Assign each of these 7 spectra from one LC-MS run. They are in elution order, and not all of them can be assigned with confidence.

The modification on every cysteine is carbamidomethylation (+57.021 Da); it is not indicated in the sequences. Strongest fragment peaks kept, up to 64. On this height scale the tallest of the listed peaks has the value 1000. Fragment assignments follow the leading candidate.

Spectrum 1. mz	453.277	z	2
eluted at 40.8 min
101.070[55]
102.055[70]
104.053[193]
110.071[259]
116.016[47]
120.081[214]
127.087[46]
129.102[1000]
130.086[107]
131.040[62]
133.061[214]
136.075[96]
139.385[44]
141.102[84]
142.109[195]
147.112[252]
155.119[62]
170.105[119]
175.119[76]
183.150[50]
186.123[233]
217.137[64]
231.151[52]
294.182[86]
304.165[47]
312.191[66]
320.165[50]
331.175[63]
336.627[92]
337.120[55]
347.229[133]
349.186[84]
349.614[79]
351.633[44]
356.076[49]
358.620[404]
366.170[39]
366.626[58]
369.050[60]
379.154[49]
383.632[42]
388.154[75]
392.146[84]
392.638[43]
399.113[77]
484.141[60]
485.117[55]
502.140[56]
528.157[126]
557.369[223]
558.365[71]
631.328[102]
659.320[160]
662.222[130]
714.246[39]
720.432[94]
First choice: no peptide assigned

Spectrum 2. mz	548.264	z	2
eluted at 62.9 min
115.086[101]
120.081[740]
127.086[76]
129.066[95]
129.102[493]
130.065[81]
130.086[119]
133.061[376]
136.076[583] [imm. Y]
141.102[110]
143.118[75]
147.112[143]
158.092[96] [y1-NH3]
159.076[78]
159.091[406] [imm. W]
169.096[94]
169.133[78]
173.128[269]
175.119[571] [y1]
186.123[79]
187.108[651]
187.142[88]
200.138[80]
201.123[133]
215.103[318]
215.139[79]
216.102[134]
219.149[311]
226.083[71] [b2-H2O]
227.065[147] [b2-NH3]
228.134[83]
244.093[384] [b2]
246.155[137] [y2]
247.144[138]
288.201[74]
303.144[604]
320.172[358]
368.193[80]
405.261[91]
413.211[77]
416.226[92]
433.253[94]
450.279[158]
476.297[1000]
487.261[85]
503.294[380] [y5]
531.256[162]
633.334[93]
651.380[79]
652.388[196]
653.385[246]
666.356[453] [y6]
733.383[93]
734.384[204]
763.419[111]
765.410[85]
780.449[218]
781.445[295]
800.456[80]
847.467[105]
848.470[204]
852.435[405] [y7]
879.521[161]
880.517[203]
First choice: DQWYGLSAR
How sure: 90%
Share of listed intensity explained: 26%

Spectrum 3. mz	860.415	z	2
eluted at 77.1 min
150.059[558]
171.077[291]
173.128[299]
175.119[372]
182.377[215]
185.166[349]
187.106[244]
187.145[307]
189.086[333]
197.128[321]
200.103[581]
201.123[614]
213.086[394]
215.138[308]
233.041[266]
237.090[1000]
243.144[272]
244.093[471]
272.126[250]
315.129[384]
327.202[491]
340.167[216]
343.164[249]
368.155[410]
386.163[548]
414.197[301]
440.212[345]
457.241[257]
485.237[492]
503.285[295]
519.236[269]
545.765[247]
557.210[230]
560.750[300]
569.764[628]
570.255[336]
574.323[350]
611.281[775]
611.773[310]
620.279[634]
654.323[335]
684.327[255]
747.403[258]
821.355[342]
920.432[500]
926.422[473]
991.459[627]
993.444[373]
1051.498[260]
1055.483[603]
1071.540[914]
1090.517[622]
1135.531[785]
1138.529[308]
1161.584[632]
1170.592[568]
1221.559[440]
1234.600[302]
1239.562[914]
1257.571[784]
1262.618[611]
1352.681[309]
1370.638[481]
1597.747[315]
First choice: unknown
Seems to contain ions of: IVNMTAVAVAECNATR, 2+, precursor 860.43. Ions: 175.119 is y1, 327.202 is b3, 821.355 is y7, 920.432 is y8, 991.459 is y9, 1262.618 is y12

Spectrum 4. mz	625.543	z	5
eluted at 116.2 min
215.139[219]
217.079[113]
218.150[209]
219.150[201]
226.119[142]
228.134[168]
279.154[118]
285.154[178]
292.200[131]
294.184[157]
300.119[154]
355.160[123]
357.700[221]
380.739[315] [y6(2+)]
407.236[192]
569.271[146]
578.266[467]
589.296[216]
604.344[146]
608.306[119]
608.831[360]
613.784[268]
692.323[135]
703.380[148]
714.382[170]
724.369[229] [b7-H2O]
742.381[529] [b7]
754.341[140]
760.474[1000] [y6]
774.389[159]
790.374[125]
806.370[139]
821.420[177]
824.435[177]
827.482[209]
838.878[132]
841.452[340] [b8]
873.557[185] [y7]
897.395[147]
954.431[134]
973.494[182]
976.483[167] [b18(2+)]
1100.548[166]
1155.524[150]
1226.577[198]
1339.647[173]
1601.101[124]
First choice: FTVHSGLVAPLDRENVDTDAIIPKQFLK
How sure: 60%
Not ruled out: something unlisted (confidence 40%)

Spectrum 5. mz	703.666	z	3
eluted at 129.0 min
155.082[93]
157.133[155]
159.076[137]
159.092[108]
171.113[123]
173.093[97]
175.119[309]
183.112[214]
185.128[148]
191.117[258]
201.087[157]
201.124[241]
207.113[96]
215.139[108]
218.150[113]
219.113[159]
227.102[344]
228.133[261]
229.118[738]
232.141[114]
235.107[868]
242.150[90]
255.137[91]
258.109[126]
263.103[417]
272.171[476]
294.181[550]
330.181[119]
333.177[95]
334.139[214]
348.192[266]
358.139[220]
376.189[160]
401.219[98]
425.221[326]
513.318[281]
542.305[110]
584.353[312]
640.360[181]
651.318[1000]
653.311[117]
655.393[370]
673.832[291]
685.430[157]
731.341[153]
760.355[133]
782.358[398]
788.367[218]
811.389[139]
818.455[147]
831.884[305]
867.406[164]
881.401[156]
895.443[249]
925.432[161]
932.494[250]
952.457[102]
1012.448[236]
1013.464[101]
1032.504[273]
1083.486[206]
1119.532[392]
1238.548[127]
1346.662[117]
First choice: no reliable match
Seems to contain ions of: GPM[Oxidation]LDLASFEVNYAAPLQR, 3+, precursor 703.36. Ions: 155.082 is b2, 175.119 is y1, 513.318 is y4, 584.353 is y5, 655.393 is y6, 818.455 is y7, 932.494 is y8

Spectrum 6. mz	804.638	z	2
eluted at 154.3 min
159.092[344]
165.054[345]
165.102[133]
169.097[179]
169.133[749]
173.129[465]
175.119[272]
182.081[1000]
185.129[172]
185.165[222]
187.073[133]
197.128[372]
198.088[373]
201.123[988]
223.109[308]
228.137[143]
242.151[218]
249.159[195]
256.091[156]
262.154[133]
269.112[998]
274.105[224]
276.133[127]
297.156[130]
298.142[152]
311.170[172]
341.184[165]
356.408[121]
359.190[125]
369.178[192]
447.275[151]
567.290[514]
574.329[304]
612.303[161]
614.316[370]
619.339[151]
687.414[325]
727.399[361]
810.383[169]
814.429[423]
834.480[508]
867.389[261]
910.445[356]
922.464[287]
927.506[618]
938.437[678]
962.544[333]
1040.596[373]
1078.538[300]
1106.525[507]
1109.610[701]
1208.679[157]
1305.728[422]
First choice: no peptide assigned

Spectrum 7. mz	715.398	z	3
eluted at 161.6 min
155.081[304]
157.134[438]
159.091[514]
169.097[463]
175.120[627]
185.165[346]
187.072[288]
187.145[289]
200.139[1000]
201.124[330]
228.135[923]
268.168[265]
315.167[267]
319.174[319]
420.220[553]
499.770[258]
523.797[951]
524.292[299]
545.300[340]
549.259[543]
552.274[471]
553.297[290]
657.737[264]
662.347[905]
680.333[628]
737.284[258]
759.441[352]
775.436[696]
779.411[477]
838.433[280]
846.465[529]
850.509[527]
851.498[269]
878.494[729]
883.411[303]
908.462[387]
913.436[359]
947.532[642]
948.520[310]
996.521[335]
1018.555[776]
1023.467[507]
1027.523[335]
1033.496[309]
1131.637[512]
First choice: no peptide assigned

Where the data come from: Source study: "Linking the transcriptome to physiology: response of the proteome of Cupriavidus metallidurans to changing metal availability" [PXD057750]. Species sampled: Cupriavidus metallidurans CH34. Sample conditions: medium: Tris-buffered mineral salt medium with sodium gluconate. Digestion was done with trypsin. Run on Orbitrap Exploris 480, fragmented with HCD.